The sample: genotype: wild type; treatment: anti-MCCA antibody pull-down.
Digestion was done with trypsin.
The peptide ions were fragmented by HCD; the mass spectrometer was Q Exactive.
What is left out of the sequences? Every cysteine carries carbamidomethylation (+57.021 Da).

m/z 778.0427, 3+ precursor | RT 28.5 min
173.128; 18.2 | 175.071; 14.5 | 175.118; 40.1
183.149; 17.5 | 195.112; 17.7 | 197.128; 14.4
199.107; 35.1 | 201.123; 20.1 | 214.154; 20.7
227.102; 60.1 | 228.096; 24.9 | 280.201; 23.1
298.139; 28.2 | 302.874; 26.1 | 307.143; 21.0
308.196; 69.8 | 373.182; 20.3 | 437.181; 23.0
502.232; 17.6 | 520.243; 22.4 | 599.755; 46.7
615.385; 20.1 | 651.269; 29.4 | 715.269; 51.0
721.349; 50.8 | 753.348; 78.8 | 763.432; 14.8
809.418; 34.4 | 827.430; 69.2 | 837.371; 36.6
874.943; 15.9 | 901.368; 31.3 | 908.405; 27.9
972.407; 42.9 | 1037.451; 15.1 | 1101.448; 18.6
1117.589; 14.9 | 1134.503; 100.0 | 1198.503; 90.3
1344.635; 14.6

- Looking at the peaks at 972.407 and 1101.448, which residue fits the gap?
  Delta = 129.041; match: glutamate (E) (residue mass 129.043).

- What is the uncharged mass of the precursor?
  Neutral mass: 2331.106 Da; formula: (m/z − 1.00728) × 3.

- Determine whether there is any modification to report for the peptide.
  Yes. The peptide carries the following: oxidation on M4 and oxidation on M19.

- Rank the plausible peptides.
  SLAM(ox)TPPLPPLPEASVYDM(ox)DR (confident)

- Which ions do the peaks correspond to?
  173.128 = a2, 175.118 = y1, 195.112 = internal-PP, 199.107 = internal-TP, 201.123 = b2, 227.102 = internal-PE, 298.139 = internal-PEA, 308.196 = internal-PPL, 373.182 = y3-CH4SO, 437.181 = y3, 502.232 = b5-H2O, 520.243 = b5, 599.755 = y10^2, 615.385 = internal-PPLPPL, 651.269 = y5-CH4SO, 715.269 = y5, 721.349 = y13-CH4SO^2, 753.348 = y13^2, 763.432 = b8-CH4SO, 809.418 = b8-H2O, 827.430 = b8, 837.371 = y7-CH4SO, 901.368 = y7, 908.405 = y8-CH4SO, 972.407 = y8, 1037.451 = y9-CH4SO, 1101.448 = y9, 1134.503 = y10-CH4SO, 1198.503 = y10, 1344.635 = y12-CH4SO

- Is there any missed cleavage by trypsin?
  No.

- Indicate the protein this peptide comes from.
  Sorbin and SH3 domain containing 1 (Sorbs1, A0A5F8MPJ2), residues 904 to 924.

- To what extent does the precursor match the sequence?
  Theoretical m/z 778.0448; mass error -2.7 ppm.

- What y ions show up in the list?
  y1, y3, y5, y7, y8, y9, y10 and y13.